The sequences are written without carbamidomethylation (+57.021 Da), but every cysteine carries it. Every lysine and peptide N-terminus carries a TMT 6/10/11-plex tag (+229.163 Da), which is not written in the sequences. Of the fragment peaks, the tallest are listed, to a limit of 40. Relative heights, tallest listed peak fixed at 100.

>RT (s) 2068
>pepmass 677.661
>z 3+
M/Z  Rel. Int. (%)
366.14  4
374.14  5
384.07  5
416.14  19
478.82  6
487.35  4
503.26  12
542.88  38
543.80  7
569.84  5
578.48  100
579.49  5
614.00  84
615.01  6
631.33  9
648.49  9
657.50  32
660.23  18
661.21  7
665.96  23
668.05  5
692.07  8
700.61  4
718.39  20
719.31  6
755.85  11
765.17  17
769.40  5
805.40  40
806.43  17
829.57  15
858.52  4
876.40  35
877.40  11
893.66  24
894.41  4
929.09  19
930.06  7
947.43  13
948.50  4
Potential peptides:
- HAETSSGGQAASSQEQAR | 99%
Chemical formula: C77[13C]4H132N27[15N]O33 | Calculated monoisotopic mass: 2029.9616 Da | Matched intensity: 79% | Backbone bonds with an ion: 10 of 17 | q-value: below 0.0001 | Source protein: Filaggrin (FLG, P20930) | Organism: Homo sapiens | Order not shown by the fragments: H1-G8
Labelled peaks: {"y3": 374.14, "b8++": 478.82, "y4": 503.26, "b9++": 542.88, "b10++": 578.48, "b11++": 614.00, "y5": 631.33, "b12-H2O++": 648.49, "b12++": 657.50, "y6": 718.39, "y6 13C": 719.31, "b14-H2O++": 755.85, "b14++": 765.17, "y7": 805.40, "y7 13C": 806.43, "b15++": 829.57, "y8": 876.40, "y8 13C": 877.40, "b16++": 893.66, "b17++": 929.09, "y9": 947.43, "y9 13C": 948.50}

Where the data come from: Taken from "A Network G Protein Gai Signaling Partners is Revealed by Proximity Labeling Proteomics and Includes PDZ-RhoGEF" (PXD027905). The sample was prepared from Homo sapiens. Digestion of the proteins employed trypsin. Acquired on Orbitrap Fusion with CID. The fragment scans are low resolution (about ±0.5 m/z).